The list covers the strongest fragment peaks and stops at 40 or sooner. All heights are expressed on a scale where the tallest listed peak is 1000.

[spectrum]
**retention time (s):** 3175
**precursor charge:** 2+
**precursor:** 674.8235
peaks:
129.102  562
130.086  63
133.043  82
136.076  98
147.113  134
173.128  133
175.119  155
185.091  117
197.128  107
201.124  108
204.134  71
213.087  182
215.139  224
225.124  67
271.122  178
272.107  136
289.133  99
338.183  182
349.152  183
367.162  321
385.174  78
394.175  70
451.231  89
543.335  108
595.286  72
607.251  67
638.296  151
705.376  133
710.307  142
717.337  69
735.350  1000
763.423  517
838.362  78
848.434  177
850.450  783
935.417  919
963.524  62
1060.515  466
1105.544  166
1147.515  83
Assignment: C(+57.02)KPDIPPFC(+57.02)SK
Match confidence: 99%
Mods: carbamidomethylation on C1 and carbamidomethylation on C9; Theoretical neutral mass: 1347.6315 Da; Mass error: +0.7 ppm; Explained intensity: 38%; Backbone bonds with an ion: 6 of 10; Precursor neutral mass: 1347.632 Da
Fragment ions:
129.102: y1-H2O
130.086: y1-NH3
133.043: a1
147.113: y1
271.122: b2-H2O
272.107: b2-NH3
289.133: b2
394.175: y3
638.296: y5
717.337: y6-H2O
735.350: y6
848.434: y7
1060.515: y9

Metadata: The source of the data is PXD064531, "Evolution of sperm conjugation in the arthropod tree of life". Experimental condition: organism: Cuerna striata; material: spermatostyles (pooled from several males); extract: SDS-PAGE gel slice, in-gel tryptic digest; fraction: gel slice 4. Proteins were proteolysed with trypsin. Instrument of acquisition: Orbitrap Fusion Lumos.